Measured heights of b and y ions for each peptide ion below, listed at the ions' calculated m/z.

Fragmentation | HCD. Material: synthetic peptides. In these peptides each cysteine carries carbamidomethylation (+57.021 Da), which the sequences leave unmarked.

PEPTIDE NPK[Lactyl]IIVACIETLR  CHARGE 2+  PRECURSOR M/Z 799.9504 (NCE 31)
175.119 100 y1
212.103 11 b2
288.203 49 y2
389.251 6 y3
412.219 72 b3
525.303 72 b4
541.307 26 b9^2
638.387 17 b5
1074.598 11 y9

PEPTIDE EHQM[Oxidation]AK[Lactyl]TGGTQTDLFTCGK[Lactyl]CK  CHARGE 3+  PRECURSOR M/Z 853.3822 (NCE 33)
147.113 32 y1
198.087 16 b3^2
267.109 48 b2
395.167 35 b3
514.727 7 b9^2
542.203 28 b4
564.281 34 y4
613.240 35 b5
629.280 8 b11^2
737.317 8 b13^2
793.859 13 b14^2
813.356 100 b6
914.404 42 b7
971.425 28 b8
1028.447 35 b9
1129.494 33 b10
1200.539 49 y9
1257.553 13 b11
1473.627 12 b13

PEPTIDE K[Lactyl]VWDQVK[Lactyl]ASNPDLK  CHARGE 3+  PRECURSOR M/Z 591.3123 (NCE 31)
147.113 86 y1
243.639 1 b3^2
260.197 46 y2
293.663 2 y5^2
300.192 32 b2
301.153 16 b4^2
337.179 3 y6^2
365.182 9 b5^2
375.224 10 y3
472.277 79 y4
472.756 6 y8^2
486.271 28 b3
550.293 11 b8^2
586.320 13 y5
601.298 27 b4
673.352 48 y6
699.357 1 b11^2
729.357 78 b5
744.389 100 y7
813.412 6 b13^2
828.425 30 b6
944.505 39 y8
1028.541 2 b7
1043.573 5 y9

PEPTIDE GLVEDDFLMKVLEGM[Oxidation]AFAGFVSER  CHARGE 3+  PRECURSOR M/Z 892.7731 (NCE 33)
171.113 21 b2
175.119 16 y1
270.181 3 b3
492.251 7 y9^2
912.457 9 y8
983.495 10 y9
1082.034 14 y19^2
1143.563 5 b21^2
1148.566 19 b10
1247.634 14 b11
1251.600 100 b23^2
1360.718 6 b12
1656.841 3 y15

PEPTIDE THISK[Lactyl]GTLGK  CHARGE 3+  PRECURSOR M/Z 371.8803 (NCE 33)
147.113 16 y1
159.113 1 y3^2
204.134 57 y2
209.637 1 y4^2
239.114 100 b2
317.218 23 y3
320.177 2 b5^2
338.205 1 y6^2
348.687 1 b6^2
352.198 51 b3
399.211 1 b7^2
418.266 7 y4
439.230 11 b4
455.753 1 b8^2
475.287 16 y5
639.346 1 b5
675.404 1 y6
696.367 2 b6
762.436 1 y7

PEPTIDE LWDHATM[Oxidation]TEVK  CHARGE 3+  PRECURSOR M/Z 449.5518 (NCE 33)
147.113 100 y1
246.181 88 y2
276.632 5 b4^2
300.171 6 b2
312.150 2 b5^2
312.157 2 y5^2
362.681 2 y6^2
375.224 8 y3
466.729 46 y8^2
476.271 19 y4
524.242 22 y9^2
552.257 9 b4
617.282 12 y10^2
623.294 13 b5
623.307 13 y5
724.341 34 b6
724.355 34 y6
795.392 46 y7
871.377 2 b7
932.451 14 y8
1047.478 7 y9

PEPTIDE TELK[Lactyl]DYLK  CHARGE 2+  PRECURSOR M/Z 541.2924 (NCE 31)
147.113 100 y1
231.098 26 b2
260.197 1 y2
330.166 7 b5^2
344.182 2 b3
369.705 1 y5^2
423.260 3 y3
426.247 7 y6^2
468.240 1 b7^2
538.287 8 y4
738.403 12 y5
822.388 1 b6
851.487 20 y6
980.530 3 y7

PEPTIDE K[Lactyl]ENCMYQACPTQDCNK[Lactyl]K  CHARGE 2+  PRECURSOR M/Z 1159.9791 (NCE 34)
330.166 100 b2
347.229 78 y2
444.209 86 b3
461.272 53 y3

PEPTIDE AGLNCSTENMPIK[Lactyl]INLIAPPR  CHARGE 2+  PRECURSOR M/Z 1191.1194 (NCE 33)
175.119 13 y1
242.150 5 b3
272.172 4 y2
356.193 7 b4
369.224 44 y3
440.262 31 y4
553.346 8 y5
666.430 5 y6
780.473 20 y7
893.557 15 y8
1093.673 15 y9
1206.757 4 y10
1303.810 100 y11
1434.850 22 y12
1548.893 22 y13
1677.936 10 y14
1778.983 7 y15
1866.015 8 y16

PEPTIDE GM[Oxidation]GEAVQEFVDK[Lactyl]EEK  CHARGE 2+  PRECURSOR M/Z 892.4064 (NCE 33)
147.113 29 y1
205.064 58 b2
262.086 30 b3
276.155 12 y2
391.128 14 b4
405.198 14 y3
462.165 17 b5
561.234 13 b6
605.314 65 y4
720.341 83 y5
819.409 56 y6
966.478 76 y7
1095.520 71 y8
1223.579 100 y9
1322.647 73 y10
1393.685 52 y11
1579.749 27 y13

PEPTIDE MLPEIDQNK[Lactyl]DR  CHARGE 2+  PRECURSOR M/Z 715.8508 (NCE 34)
175.119 47 y1
245.132 12 b2
290.146 7 y2
342.185 4 b3
490.262 8 y3
593.789 73 y9^2
604.305 17 y4
650.331 3 y10^2
732.363 43 y5
847.390 79 y6
960.474 88 y7
1089.517 53 y8
1186.570 100 y9
1299.654 5 y10

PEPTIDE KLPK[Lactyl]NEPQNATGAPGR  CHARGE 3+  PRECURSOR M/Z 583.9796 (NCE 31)
165.100 1 y3^2
175.119 22 y1
200.619 1 y4^2
229.130 1 y5^2
232.140 2 y2
242.186 23 b2
270.181 6 b4^2
279.653 5 y6^2
327.203 1 b5^2
329.193 28 y3
339.239 6 b3
372.193 1 y8^2
391.724 10 b6^2
400.230 11 y4
440.250 16 b7^2
457.252 90 y5
484.749 7 y10^2
504.280 3 b8^2
539.355 13 b4
558.299 100 y6
561.301 7 b9^2
596.820 10 b10^2
606.292 1 y12^2
629.337 31 y7
647.344 2 b11^2
653.398 7 b5
706.350 2 y13^2
743.379 47 y8
754.876 5 y14^2
782.441 37 b6
811.418 2 y15^2
871.438 8 y9
879.493 7 b7
1007.552 12 b8
1097.533 1 y11
1121.595 4 b9
1192.632 1 b10

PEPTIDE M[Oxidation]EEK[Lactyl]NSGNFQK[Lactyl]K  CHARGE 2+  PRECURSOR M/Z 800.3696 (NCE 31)
147.113 54 y1
277.085 99 b2
347.229 100 y2
406.128 99 b3
475.287 30 y3
597.809 7 y9^2
606.244 21 b4
622.356 33 y4
662.331 1 y10^2
720.287 13 b5
726.852 1 y11^2
736.399 16 y5
793.420 65 y6
807.319 5 b6
864.340 1 b7
880.452 79 y7
994.495 93 y8
1125.452 5 b9
1194.611 49 y9
1253.510 5 b10
1323.654 35 y10
1452.697 5 y11
1453.626 1 b11

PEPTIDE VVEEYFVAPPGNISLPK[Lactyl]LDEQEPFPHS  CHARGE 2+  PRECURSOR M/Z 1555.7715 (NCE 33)
199.144 23 b2
340.162 76 y3
457.229 29 b4
584.283 54 y5
620.293 36 b5
767.361 30 b6
1085.453 27 y9
1087.542 63 y19^2
1495.706 100 y12